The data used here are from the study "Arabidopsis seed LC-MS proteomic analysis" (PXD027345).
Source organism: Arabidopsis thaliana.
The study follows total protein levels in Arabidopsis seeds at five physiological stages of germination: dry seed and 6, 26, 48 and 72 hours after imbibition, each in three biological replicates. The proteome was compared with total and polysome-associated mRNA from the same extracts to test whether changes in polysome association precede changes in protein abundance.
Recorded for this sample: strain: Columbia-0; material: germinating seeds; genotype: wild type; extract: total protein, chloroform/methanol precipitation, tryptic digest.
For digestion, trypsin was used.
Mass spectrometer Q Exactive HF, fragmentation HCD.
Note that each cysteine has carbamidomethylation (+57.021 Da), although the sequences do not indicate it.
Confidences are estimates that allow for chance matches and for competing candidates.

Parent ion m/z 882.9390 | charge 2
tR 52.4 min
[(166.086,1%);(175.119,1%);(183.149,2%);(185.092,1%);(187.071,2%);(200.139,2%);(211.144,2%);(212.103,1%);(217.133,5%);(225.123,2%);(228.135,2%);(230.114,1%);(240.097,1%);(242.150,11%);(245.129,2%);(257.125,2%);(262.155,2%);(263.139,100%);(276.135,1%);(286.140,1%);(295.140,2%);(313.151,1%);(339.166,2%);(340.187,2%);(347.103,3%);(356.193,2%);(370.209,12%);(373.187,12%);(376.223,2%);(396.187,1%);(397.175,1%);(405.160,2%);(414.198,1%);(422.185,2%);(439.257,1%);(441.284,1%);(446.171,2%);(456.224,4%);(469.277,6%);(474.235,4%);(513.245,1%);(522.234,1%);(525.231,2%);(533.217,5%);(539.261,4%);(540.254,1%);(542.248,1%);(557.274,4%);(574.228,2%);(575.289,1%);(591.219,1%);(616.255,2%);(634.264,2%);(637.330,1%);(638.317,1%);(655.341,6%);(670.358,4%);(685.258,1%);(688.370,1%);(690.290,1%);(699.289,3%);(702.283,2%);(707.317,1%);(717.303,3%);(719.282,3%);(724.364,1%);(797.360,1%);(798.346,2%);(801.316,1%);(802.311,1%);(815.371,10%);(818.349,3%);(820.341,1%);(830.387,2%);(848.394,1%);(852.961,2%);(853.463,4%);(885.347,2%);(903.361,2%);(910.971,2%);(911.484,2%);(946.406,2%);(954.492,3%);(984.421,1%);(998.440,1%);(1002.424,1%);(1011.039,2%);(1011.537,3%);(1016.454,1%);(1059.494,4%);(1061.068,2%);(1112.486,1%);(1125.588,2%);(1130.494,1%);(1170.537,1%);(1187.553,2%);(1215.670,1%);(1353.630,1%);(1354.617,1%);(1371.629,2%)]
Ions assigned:
166.086 → y1
183.149 → int. IP-CO
187.071 → int. GE
200.139 → int. QV-CO
211.144 → int. IP
212.103 → int. QT-H2O
225.123 → b2-NH3
228.135 → int. QV
230.114 → int. QT
242.150 → b2
245.129 → y2-H2O
257.125 → int. QQ
263.139 → y2
276.135 → int. FQ
286.140 → int. VGE
347.103 → int. GEC
356.193 → int. QQV
370.209 → b3
373.187 → int. PFQ
376.223 → y3
405.160 → int. CPF
414.198 → int. QVGE
441.284 → a4
446.171 → int. VGEC
469.277 → b4
474.235 → int. PFQT
533.217 → int. CPFQ
637.330 → b6-H2O
638.317 → b6-NH3
655.341 → b6
688.370 → y6-H2O
797.360 → b7-H2O
798.346 → b7-NH3
815.371 → b7
1059.494 → b9
1187.553 → b10
1371.629 → b12-H2O
Interpretation: IQQVGECPFQTTIPF (prob. 99%)
Elemental formula: C80H121N19O24S
Precursor error: +4.6 ppm
Share of listed intensity explained: 64%
Bonds covered: 10 of 14
Residues the ladder does not order: I1-Q2, G5-E6, P8-F9